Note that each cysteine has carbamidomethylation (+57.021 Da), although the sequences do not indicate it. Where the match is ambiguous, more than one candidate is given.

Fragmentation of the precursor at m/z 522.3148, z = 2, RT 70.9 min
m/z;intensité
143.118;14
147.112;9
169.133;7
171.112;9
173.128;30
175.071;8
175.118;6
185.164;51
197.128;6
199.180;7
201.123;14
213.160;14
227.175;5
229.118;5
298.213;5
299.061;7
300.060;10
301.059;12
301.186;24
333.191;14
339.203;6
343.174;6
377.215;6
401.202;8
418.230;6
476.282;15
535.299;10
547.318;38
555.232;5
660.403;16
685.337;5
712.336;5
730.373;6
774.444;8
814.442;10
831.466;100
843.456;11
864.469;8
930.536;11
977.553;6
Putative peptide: LVGNLAVTTR
Conf.: 99%
PTMs: none
Formula: C45H82N14O14
Error: +1.5 ppm
Bond coverage: 8 of 9
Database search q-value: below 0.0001
Source protein: Multidrug ABC transporter substrate-binding protein (B9G79_10180, A0A1Z3N8X6)
Protein's organism: Bdellovibrio bacteriovorus
Observed mass: 1042.615 Da
Residues the ladder does not order: none
Interpreted peaks:
y8 831.466
a2 185.164
y5 547.318
int. VT-CO 173.128
y6 660.403
y4 476.282
int. AV-CO 143.118
int. VT 201.123
b2 213.160
y9 930.536
y8-NH3 814.442
int. AV 171.112
y7 774.444
y1 175.118
y3 377.215
Likely co-fragmented peptide: IIAVEPAESPVLSGGKPGPHK, charge 4, m/z 521.54; its peaks: y1 147.112, b2 227.175, b3 298.213, y5 535.299, y9 864.469, y10 977.553

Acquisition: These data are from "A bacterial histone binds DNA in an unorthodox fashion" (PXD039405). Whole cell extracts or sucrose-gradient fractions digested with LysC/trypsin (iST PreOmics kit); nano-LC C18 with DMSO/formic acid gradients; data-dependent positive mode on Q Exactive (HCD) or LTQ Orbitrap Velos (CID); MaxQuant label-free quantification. The sample was digested using trypsin. Acquired with HCD fragmentation.